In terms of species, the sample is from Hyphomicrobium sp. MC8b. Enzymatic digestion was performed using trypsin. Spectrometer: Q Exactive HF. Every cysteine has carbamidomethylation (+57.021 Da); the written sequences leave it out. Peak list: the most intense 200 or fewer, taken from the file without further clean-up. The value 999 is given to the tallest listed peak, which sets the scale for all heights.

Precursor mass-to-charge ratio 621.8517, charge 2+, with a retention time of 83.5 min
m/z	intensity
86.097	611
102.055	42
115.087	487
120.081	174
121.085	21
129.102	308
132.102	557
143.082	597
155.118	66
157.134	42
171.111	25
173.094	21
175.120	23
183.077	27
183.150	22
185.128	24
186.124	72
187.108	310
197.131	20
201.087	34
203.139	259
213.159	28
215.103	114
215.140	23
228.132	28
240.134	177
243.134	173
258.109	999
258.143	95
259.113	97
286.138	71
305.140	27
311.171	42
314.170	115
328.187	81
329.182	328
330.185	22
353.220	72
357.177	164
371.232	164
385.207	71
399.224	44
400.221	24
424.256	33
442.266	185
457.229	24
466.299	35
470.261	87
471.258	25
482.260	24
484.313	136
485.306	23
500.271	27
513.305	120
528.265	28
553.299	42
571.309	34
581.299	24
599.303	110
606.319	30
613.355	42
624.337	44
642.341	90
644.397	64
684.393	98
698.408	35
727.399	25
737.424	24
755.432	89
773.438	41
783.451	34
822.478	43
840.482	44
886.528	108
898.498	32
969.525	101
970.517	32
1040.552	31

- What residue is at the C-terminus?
  Leucine or isoleucine [L/I].

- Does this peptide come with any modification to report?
  Nope.

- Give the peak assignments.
  132.102 y(1) +L | 203.139 y(2) +A | 644.397 y(6) | 773.438 y(7) +E | 886.528 y(8) +L | 143.082 b(2) +AA | 258.109 b(3) +D | 357.177 b(4) +V | 470.261 b(5) +L | 599.303 b(6) +E | 727.399 b(7) +K | 840.482 b(8) +I | 969.525 b(9) +E | 185.128 y(2)-18 | 385.207 y(4)-18 | 755.432 y(7)-18 | 581.299 b(6)-18 | 822.478 b(8)-18 | 115.087 a(2) | 329.182 a(4) | 442.266 a(5) | 571.309 a(6) | 173.094 internal EA-28 | 183.077 internal EA-18 | 187.108 internal DV-28 | 201.087 internal EA | 213.159 internal VL | 215.103 internal DV | 215.140 internal LE-28 | 240.134 internal EK-18 | 243.134 internal LE | 258.143 internal EK | 286.138 internal ADV | 314.170 internal IEA | 328.187 internal DVL | 353.220 internal LEK-18 | 371.232 internal LEK | 399.224 internal ADVL | 457.229 internal DVLE | 484.313 internal LEKI | 500.271 internal EKIE | 86.097 immonium L/I | 102.055 immonium E | 259.113 b(3) iso1 | 330.185 a(4) iso1

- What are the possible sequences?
  AADVLEKIEAAL
Certainty: 99%
Other possibilities: -